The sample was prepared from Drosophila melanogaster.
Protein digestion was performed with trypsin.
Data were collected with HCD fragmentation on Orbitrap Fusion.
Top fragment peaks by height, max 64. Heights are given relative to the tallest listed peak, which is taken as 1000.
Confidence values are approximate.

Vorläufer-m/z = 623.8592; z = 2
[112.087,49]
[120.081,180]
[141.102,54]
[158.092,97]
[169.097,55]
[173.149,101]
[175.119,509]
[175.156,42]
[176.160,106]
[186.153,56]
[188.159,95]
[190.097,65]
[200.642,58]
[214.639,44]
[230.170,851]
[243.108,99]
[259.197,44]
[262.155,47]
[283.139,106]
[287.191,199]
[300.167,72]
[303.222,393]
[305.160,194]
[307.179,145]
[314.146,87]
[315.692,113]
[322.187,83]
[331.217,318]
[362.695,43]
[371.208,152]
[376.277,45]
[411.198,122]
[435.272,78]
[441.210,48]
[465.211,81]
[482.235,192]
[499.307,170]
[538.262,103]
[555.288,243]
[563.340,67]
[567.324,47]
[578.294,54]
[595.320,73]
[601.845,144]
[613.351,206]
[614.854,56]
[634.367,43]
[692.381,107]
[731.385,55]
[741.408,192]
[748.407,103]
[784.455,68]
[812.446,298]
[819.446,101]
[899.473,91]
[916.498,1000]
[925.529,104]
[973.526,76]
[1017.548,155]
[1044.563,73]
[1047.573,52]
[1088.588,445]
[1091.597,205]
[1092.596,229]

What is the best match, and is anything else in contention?
1) (tmt)-TPANQAIFR (99%)

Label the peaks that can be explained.
112.087 (imm. R-NH3); 120.081 (imm. F); 141.102 (PA-CO internal); 158.092 (y1-NH3); 169.097 (PA internal); 175.119 (y1); 230.170 (cleaved tag); 243.108 (NQ internal); 283.139 (PAN internal); 303.222 (a1); 305.160 (y2-NH3); 314.146 (ANQ internal); 322.187 (y2); 331.217 (b1); 411.198 (PANQ internal); 435.272 (y3); 482.235 (PANQA internal); 499.307 (b3); 595.320 (PANQAI internal); 613.351 (b4); 614.854 (precursor-H2O²⁺); 634.367 (y5); 731.385 (y6-NH3); 741.408 (b5); 748.407 (y6); 784.455 (a6); 812.446 (b6); 819.446 (y7); 899.473 (y8-NH3); 916.498 (y8); 925.529 (b7)

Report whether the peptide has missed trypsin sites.
No site was missed.